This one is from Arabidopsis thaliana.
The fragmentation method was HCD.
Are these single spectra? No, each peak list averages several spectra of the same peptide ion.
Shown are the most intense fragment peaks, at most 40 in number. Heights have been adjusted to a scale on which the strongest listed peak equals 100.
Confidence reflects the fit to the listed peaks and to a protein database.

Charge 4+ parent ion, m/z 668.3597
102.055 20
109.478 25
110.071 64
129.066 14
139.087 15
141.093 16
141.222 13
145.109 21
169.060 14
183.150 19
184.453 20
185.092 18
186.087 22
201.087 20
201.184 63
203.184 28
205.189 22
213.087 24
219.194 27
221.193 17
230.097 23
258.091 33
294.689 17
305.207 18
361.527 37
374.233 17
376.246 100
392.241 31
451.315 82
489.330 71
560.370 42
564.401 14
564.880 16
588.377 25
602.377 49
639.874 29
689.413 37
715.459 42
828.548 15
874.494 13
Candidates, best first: {"[iTRAQ8plex]-AIAEGQPDPC[Carbamidomethyl]PLHTEWLK[iTRAQ8plex]": 0.90}
Elemental formula: C106[13C]14H188N30[15N]2O34S
Monoisotopic mass: 2669.4097 Da
Order not fixed by the main ion series: G5-Q6, P7-W16
Peak identities:
451.32	y1 +K[iTRAQ8plex]
564.40	y2 +L
376.25	b1 +[iTRAQ8plex]-A
489.33	b2 +I
560.37	b3 +A
689.41	b4 +E
874.49	b6 +GQ
102.06	imm E
110.07	imm H
305.21	intact tag